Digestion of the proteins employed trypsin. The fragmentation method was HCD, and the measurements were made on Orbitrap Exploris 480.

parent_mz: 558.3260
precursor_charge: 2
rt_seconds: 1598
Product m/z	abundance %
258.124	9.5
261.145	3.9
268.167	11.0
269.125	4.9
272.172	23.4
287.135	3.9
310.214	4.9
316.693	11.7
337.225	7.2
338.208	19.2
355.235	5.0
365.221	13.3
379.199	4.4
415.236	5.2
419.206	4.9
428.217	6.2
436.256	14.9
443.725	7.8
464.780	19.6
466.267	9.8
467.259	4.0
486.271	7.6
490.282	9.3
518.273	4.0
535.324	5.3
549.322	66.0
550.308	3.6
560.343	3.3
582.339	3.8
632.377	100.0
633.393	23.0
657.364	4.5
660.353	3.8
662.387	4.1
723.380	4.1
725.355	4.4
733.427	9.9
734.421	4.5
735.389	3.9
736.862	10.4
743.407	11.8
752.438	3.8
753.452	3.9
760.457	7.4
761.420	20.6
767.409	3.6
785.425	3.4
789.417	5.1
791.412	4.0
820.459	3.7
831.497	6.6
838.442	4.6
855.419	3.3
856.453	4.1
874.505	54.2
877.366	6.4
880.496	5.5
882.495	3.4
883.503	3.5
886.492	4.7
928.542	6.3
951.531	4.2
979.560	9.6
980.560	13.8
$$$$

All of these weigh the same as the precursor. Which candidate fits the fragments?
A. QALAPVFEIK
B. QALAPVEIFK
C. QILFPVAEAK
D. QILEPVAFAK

Answer: D

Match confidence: confident, 99%
What each peak is: 365.221 = y3, 436.256 = y4, 535.324 = y5, 268.167 = y5++, 632.377 = y6, 316.693 = y6++, 761.420 = y7, 874.505 = y8, 355.235 = b3, 743.407 = y7-H2O, 337.225 = b3-H2O, 338.208 = b3-NH3, 466.267 = b4-H2O, 662.387 = b6-H2O, 733.427 = b7-H2O, 880.496 = b8-H2O, 951.531 = b9-H2O, 549.322 = parent-H2O++, 415.236 = int. PVAF, 486.271 = int. PVAFA
Likely co-fragmented peptide: RDFVDEDPGMEALAVHINAK/4 at m/z 557.53, with 419.206 = b3, 518.273 = b4, 582.339 = y5, 752.438 = y7, 877.366 = b7